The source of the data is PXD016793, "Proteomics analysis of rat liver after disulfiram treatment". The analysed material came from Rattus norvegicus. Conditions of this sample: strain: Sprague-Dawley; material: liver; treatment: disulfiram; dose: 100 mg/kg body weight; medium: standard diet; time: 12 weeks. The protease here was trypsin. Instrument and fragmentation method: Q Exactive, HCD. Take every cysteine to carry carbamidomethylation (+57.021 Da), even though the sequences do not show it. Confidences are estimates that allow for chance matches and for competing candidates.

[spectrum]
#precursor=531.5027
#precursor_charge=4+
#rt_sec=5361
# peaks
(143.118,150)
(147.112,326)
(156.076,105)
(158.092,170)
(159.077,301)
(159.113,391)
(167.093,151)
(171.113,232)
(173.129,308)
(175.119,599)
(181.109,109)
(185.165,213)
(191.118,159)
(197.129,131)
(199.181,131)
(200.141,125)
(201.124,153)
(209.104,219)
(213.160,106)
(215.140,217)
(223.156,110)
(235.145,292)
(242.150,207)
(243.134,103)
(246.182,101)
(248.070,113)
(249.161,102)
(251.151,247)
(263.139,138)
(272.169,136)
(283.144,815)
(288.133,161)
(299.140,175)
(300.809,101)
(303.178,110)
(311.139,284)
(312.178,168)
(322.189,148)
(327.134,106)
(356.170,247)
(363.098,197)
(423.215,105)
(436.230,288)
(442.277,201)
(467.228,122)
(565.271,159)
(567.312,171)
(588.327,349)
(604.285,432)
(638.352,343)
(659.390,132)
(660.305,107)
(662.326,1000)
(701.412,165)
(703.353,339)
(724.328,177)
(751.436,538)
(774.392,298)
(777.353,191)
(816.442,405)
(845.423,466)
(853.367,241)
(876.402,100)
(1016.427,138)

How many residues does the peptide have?
Number of residues: 18.

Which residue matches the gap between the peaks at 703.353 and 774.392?
For a gap of 71.039, the match is alanine (A), with residue mass 71.037.

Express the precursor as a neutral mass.
It is 2121.982 Da, since (m/z − 1.00728) × 4 gives that value.

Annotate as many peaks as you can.
175.119 (y1), 845.423 (y7), 604.285 (y4), 703.353 (y5), 173.129 (a2), 774.392 (y6), 853.367 (b8), 242.150 (int(VAA)), 724.328 (b7), 158.092 (y1-NH3), 312.178 (y2), 201.124 (b2), 1016.427 (b9), 467.228 (b4), 423.215 (y7++)

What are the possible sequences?
SLEHGEAEYYVAAVYEHR [secure, 99%]

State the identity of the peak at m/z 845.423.
Ion: y7. m/z: 845.423. Corresponds to the last 7 residues (AAVYEHR), charge 1+.

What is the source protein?
Biotinidase (Btd, Q5FVF9), residues 27 to 44.

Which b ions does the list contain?
b2, b4, b7, b8 and b9.